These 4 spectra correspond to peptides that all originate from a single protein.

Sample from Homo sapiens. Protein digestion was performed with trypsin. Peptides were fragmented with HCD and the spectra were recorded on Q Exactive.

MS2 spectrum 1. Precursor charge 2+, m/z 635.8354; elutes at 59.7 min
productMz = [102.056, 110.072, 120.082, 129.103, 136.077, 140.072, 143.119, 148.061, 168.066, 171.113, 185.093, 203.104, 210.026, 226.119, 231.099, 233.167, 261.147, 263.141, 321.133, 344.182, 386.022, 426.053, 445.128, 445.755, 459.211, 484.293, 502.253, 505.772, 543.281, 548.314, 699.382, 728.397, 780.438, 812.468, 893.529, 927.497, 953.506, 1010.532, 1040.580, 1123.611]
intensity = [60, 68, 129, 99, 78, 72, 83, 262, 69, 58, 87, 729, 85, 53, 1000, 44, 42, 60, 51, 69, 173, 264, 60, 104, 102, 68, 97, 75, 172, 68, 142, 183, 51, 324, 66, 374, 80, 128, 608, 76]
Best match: TELDLRPQGLE
Confidence: 99%
Assigned peaks: 148.061 -> y1+; 261.147 -> y2+; 543.281 -> y5+; 699.382 -> y6+; 812.468 -> y7+; 927.497 -> y8+; 1040.580 -> y9+; 231.099 -> b2+; 344.182 -> b3+; 459.211 -> b4+; 728.397 -> b6+; 953.506 -> b8+; 1010.532 -> b9+; 505.772 -> b9++; 1123.611 -> b10+; 203.104 -> a2+; 143.119 -> internal GL-CO; 171.113 -> internal GL; 226.119 -> internal PQ; 102.056 -> imm E

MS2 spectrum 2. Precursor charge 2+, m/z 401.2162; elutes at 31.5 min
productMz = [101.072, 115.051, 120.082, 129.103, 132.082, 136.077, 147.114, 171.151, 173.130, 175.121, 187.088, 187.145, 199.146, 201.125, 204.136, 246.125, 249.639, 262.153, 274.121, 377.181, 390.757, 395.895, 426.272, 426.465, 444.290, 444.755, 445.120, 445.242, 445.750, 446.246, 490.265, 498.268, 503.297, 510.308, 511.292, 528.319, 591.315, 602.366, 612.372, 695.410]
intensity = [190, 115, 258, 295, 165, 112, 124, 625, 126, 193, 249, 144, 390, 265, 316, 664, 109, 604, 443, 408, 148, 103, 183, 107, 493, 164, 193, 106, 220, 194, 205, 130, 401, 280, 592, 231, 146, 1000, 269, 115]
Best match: SWQPVGK
Confidence: 85%
Competing matches: other (confidence 15%)
Assigned peaks: 147.114 -> y1+; 204.136 -> y2+; 528.319 -> y5+; 274.121 -> b2+; 129.103 -> y1-H2O+; 511.292 -> y5-NH3+; 246.125 -> a2+; 101.072 -> imm Q

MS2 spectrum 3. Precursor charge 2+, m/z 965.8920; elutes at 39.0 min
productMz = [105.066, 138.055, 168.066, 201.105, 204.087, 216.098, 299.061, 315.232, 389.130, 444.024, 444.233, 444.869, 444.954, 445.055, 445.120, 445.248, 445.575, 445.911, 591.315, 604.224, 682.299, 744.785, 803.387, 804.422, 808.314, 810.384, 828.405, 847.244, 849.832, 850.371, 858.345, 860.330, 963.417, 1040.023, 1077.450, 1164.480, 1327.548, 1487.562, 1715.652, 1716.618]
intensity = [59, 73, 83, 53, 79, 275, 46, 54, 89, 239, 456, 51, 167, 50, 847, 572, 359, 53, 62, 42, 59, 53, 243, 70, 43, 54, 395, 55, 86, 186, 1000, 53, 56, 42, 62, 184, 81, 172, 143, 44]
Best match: SQPMC(+57.02)YSNC(+57.02)PDGQSTAK
Confidence: 99%
Assigned peaks: 591.315 -> y6+; 803.387 -> y8+; 963.417 -> y9+; 1077.450 -> y10+; 1164.480 -> y11+; 1327.548 -> y12+; 1487.562 -> y13+; 1715.652 -> y15+; 858.345 -> y15++; 216.098 -> b2+; 604.224 -> b5+; 849.832 -> y15-NH3++; 389.130 -> internal PMC(+57.02)

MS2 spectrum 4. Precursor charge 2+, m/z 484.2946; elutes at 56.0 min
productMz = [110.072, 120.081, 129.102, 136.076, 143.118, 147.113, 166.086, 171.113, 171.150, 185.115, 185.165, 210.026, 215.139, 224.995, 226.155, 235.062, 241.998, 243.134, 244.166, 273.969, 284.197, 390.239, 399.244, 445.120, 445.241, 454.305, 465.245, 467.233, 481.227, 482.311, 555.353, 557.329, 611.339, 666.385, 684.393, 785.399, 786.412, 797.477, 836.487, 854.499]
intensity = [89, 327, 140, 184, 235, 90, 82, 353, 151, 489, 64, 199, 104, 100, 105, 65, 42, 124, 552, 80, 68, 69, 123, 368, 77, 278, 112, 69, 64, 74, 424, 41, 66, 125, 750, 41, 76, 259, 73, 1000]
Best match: LGIETPLPK
Confidence: 99%
Assigned peaks: 147.113 -> y1+; 244.166 -> y2+; 454.305 -> y4+; 555.353 -> y5+; 684.393 -> y6+; 797.477 -> y7+; 399.244 -> y7++; 854.499 -> y8+; 171.113 -> b2+; 284.197 -> b3+; 611.339 -> b6+; 129.102 -> y1-H2O+; 226.155 -> y2-H2O+; 666.385 -> y6-H2O+; 390.239 -> y7-H2O++; 836.487 -> y8-H2O+; 143.118 -> a2+; 215.139 -> internal IE-CO; 243.134 -> internal IE

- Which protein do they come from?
  Intercellular adhesion molecule 1 (ICAM1, P05362).

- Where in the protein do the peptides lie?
  LGIETPLPK (58-66), SQPMCYSNCPDGQSTAK (88-104), SWQPVGK (123-129), TELDLRPQGLE (188-198).

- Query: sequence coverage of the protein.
  44 of 532 amino acid residues (8%).